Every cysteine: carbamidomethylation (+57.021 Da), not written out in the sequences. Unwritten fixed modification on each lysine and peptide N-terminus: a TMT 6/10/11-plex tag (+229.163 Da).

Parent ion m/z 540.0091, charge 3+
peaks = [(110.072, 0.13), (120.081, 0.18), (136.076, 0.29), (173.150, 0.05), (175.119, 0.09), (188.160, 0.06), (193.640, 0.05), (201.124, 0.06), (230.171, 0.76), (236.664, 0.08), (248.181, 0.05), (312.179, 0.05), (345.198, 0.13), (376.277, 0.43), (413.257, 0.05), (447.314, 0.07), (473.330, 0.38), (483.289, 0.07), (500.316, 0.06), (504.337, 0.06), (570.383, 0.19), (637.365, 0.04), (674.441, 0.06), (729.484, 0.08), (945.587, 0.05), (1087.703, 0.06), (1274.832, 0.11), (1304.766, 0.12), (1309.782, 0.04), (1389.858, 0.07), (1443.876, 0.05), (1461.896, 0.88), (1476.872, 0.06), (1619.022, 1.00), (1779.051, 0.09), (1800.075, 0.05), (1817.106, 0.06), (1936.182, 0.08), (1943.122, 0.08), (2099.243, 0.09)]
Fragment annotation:
y(1) +K	376.277
y(2) +Q	504.337
y(4) +GL	674.441
b(1) +D	345.198
whole tag	230.171
Call: DIKEGLQK
Posterior probability: 0.90
Calculated monoisotopic mass: 1617.0070 Da
Precursor mass error: -0.9 ppm
Explained intensity: 23%
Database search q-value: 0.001
Protein: Peroxisomal bifunctional enzyme (EHHADH, Q08426)
Residues: 31-38
Residues whose order the peaks leave open: I2-E4, G5-L6

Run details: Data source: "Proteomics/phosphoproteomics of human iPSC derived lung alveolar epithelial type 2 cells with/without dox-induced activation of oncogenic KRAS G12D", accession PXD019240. The sample under study is from Homo sapiens. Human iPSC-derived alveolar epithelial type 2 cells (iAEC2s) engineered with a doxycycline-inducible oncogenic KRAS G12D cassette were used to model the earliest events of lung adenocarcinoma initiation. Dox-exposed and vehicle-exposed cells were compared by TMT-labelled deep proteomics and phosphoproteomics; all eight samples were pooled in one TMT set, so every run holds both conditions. The sample: strain: iPSC line with NKX2-1 GFP and SFTPC tdTomato reporters; material: iPSC-derived alveolar epithelial type 2 cells; genotype: doxycycline-inducible KRAS G12D in AAVS1; extract: whole proteome; tmt mix: doxycycline vs vehicle. For digestion, trypsin was used. The peptides were measured on Q Exactive HF-X. The peak lists were processed by MaxQuant, which moves fragments of known charge to their 1+ m/z.